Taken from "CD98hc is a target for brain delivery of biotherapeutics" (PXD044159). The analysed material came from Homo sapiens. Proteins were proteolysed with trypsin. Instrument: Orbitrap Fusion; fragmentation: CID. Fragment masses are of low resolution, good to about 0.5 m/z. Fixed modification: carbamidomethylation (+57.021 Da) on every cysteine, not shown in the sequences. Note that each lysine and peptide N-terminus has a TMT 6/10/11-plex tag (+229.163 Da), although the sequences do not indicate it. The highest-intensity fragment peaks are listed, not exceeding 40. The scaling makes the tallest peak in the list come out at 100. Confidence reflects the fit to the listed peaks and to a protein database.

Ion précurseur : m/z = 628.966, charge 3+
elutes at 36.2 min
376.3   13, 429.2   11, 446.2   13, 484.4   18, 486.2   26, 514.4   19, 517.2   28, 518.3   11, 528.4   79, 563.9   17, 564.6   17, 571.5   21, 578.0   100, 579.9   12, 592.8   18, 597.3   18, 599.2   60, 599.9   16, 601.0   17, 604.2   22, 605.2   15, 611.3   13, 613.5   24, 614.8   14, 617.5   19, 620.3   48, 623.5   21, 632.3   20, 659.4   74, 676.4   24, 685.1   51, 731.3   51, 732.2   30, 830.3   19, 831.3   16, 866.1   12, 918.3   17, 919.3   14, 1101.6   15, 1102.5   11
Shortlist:
1) MENPGCHVVDASPSR - near certain
Mods: only the fixed ones | Chemical formula: C74[13C]4H126N23[15N]O26S2 | Backbone bonds with an ion: 8 of 14 | Protein: UMP-CMP kinase 2, mitochondrial (CMPK2, Q5EBM0) | Protein positions: 417-431 | Neutral mass: 1883.876 Da | Order not shown by the fragments: M1-N3, G5-C6, S12-R15
Assignments:
m/z 446.2: y4
m/z 517.2: y5
m/z 632.3: y6
m/z 731.3: y7
m/z 830.3: y8
m/z 484.4: y9(2+)
m/z 592.8: y11(2+)
m/z 604.2: b3
m/z 918.3: b6
m/z 528.4: b7(2+)
m/z 578.0: b8(2+)
m/z 685.1: b10(2+)
m/z 429.2: y4-NH3
m/z 518.3: y5 iso1
m/z 732.2: y7 iso1